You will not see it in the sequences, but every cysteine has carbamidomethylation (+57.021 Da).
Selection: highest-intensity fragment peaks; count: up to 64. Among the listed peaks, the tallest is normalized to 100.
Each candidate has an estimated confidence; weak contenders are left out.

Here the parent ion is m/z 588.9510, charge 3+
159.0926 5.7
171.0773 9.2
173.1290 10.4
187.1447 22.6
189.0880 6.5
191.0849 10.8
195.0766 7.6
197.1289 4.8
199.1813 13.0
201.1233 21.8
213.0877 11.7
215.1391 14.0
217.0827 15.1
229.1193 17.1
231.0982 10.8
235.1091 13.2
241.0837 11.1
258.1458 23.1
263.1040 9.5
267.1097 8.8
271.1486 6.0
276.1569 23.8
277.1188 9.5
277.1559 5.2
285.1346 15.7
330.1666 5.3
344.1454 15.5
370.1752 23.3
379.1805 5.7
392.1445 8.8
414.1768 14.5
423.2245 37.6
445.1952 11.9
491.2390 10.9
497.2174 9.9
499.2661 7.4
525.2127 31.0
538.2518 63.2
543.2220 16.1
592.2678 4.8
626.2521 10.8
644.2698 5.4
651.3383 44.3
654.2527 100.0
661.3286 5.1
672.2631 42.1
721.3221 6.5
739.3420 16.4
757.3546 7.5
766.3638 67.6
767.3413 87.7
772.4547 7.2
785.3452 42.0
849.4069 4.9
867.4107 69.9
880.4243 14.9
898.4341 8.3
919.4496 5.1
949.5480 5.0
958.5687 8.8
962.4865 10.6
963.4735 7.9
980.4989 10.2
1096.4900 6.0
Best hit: EEFHEILTDIDFEK, very strong
Mods: none | Elemental formula: C80H117N17O28 | Monoisotopic mass: 1763.8254 Da | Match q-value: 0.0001 | Order not fixed by the main ion series: E1-H4, E13-K14
Marked peaks:
- 654.25: b5-H2O+
- 767.34: b6-H2O+
- 867.41: y7+
- 766.36: y6+
- 538.25: y4+
- 651.34: y5+
- 672.26: b5+
- 785.35: b6+
- 423.22: y3+
- 525.21: b4-H2O+
- 276.16: y2+
- 258.15: y2-H2O+
- 187.14: int LT-CO
- 201.12: int DI-CO
- 229.12: int DI
- 543.22: b4+
- 285.13: int FH
- 344.15: int DID
- 217.08: int TD
- 880.42: b7-H2O+
- 414.18: int EFH
- 215.14: int LT
- 235.11: int DF-CO
- 445.20: int TDID
- 241.08: b2-H2O+
- 491.24: b8-H2O++
- 231.10: a2+
- 962.49: y8-H2O+
- 980.50: y8+
- 263.10: int DF
- 277.12: int EF
- 392.14: int DFE
- 267.11: int HE
- 898.43: b7+
- 963.47: y8-NH3+
- 757.35: a6+
- 189.09: int TD-CO
- 1096.49: b9-H2O+
- 644.27: a5+
- 330.17: int LTD
- 849.41: y7-H2O+
- 197.13: int LT-H2O

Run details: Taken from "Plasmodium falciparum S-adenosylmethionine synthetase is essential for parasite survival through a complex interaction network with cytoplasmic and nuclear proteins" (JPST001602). Recorded for this sample: organism: Plasmodium falciparum; strain: NF54; extract: streptavidin pull-down of biotinylated proteins; method: nanoLC-MS/MS Orbitrap Exploris 480 DDA positive mode. Digestion protease: trypsin. Frag. method: HCD.